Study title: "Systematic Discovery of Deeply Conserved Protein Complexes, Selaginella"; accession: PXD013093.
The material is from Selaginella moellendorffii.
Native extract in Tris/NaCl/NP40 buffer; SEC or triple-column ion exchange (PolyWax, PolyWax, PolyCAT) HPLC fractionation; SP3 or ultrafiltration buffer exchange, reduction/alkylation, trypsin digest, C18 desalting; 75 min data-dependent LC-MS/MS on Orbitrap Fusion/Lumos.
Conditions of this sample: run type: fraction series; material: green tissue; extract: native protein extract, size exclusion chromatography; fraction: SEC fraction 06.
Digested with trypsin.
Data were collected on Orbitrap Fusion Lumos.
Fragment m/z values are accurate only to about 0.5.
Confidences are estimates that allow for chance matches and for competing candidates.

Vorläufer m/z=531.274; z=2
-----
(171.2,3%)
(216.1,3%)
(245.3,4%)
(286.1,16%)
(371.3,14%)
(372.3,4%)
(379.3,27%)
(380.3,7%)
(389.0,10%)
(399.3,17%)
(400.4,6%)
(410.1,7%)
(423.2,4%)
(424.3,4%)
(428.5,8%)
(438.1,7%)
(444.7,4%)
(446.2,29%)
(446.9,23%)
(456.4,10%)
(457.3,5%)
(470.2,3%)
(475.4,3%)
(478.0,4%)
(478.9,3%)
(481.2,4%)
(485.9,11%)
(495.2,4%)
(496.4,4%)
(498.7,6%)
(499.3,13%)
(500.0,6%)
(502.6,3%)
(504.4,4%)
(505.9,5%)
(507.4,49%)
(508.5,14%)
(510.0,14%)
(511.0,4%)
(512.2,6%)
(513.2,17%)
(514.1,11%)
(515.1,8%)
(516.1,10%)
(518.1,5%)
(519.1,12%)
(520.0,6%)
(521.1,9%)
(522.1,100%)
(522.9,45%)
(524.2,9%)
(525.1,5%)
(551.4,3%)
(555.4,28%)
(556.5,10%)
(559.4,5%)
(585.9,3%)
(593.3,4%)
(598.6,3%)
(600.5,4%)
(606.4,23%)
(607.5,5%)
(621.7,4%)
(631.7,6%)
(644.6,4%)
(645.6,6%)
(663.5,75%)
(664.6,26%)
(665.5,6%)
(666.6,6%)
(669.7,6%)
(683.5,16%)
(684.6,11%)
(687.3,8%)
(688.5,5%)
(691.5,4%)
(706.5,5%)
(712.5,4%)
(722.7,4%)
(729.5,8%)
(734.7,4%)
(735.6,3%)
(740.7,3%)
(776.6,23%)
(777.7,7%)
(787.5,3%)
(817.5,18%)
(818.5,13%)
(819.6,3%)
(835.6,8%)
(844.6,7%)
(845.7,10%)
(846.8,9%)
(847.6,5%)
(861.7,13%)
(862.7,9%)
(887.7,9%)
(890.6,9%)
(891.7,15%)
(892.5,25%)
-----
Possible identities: {"GLDLGVQGM(ox)R": "99%"}
Molecular formula: C43H76N14O15S
Protein match: peptidylprolyl isomerase (SELMODRAFT_75290, D8QQC8)
Location: 96-105
Protein's organism: Selaginella moellendorffii
Order not shown by the fragments: G1-L2, G8-M9
Fragment annotation: 379.3 -> y3+ | 507.4 -> y4+ | 606.4 -> y5+ | 663.5 -> y6+ | 776.6 -> y7+ | 389.0 -> y7++ | 171.2 -> b2+ | 399.3 -> b4+ | 456.4 -> b5+ | 555.4 -> b6+ | 683.5 -> b7+ | 887.7 -> b9+ | 371.3 -> a4+ | 522.1 -> precursor-H2O++ | 380.3 -> y3+ M+1 | 400.4 -> b4+ M+1 | 508.5 -> y4+ M+1 | 556.5 -> b6+ M+1 | 607.5 -> y5+ M+1 | 664.6 -> y6+ M+1 | 777.7 -> y7+ M+1